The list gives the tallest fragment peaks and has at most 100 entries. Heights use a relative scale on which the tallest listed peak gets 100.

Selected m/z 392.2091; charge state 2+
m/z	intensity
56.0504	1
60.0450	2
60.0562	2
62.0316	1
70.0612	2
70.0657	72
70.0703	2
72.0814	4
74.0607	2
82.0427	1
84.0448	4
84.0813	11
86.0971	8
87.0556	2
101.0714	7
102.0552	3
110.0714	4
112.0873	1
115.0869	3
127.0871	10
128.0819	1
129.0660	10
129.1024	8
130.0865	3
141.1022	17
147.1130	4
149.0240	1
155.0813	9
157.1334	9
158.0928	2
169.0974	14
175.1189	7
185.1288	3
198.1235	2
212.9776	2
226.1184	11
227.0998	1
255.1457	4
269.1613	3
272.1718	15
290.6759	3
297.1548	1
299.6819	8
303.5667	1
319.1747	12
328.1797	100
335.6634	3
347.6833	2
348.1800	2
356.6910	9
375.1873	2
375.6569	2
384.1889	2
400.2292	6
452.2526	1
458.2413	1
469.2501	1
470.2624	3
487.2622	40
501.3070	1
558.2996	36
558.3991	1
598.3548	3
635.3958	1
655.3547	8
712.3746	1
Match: AGPASQPR
Certainty: very high
PTMs: none | Chemical formula: C32H54N12O11 | Theoretical neutral mass: 782.4035 Da | Error: +0.2 ppm | Organism: Bos taurus | Measured neutral mass: 782.404 Da
Fragment matches:
* 60.0450 = imm(S)
* 70.0657 = imm(P)
* 84.0448 = imm(Q-NH3)
* 101.0714 = a2
* 112.0873 = imm(R-NH3)
* 127.0871 = int GP-CO
* 129.0660 = b2
* 141.1022 = int PA-CO
* 155.0813 = int GP
* 158.0928 = y1-NH3
* 169.0974 = int PA
* 175.1189 = y1
* 198.1235 = a3
* 226.1184 = b3
* 255.1457 = y2-NH3
* 269.1613 = a4
* 272.1718 = y2
* 297.1548 = b4
* 319.1747 = y6-H2O²⁺
* 328.1797 = y6²⁺
* 347.6833 = y7-H2O²⁺
* 348.1800 = y7-NH3²⁺
* 356.6910 = y7²⁺
* 384.1889 = b5
* 400.2292 = y3
* 469.2501 = y4-H2O
* 487.2622 = y4
* 558.2996 = y5
* 655.3547 = y6
* 712.3746 = y7

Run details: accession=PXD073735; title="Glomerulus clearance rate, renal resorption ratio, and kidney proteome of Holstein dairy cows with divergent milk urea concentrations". Sample: Bos taurus. Experimental condition: strain: German Holstein; material: kidney cortex and medulla; medium: total mixed ration, 15% crude protein. Digested with trypsin. MS used: Q Exactive HF.